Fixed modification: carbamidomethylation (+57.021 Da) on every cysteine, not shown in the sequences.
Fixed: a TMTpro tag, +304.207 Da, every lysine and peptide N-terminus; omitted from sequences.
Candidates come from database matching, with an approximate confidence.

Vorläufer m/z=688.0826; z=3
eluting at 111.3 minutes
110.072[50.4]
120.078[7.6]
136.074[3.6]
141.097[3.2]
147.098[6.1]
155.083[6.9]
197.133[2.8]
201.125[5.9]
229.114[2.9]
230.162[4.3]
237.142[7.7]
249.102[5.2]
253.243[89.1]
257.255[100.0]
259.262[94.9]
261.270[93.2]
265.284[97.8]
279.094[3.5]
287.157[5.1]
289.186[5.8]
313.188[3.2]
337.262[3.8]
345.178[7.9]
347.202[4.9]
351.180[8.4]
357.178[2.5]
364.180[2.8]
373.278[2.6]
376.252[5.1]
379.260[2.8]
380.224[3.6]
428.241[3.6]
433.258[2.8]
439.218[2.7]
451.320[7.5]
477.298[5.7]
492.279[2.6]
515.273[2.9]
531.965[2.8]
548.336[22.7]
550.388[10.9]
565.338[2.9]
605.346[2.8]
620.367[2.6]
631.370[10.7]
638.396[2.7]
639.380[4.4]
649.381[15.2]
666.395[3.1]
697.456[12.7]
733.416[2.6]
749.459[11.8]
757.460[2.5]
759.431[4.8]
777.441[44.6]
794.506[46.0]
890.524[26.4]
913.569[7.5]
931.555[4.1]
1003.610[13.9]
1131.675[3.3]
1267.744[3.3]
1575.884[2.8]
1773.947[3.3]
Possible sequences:
1. ATATQLLQHPFVK, 0.99
Mods: only the fixed ones
Elemental formula: C83[13C]14H158N20[15N]4O24
Theoretical neutral mass: 2061.2232 Da
Explained intensity: 30%
Bonds covered: 12 of 12
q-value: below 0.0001
Protein match: Serine/threonine-protein kinase 4 (Stk4, G3HLS6)
Protein positions: 270-282
Precursor neutral mass: 2061.226 Da
Order not fixed by the main ion series: none
Ion assignments: 110.072 H immonium | 376.252 b_1 | 451.320 y_1 | 477.298 b_2 | 548.336 b_3 | 550.388 y_2 | 631.370 b_4-H2O | 649.381 b_4 | 697.456 y_3 | 759.431 b_5-H2O | 777.441 b_5 | 794.506 y_4 | 890.524 b_6 | 1003.610 b_7 | 1131.675 b_8

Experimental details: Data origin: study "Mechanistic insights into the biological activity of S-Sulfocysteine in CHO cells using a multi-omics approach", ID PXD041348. This one is from Cricetulus griseus. Experimental condition: run type: fraction series; strain: CHO-K1 GS; material: cells; extract: tryptic peptides, high pH reversed-phase fraction; fraction: fraction 4. For digestion, trypsin was used. Note that the instrument was timsTOF Pro.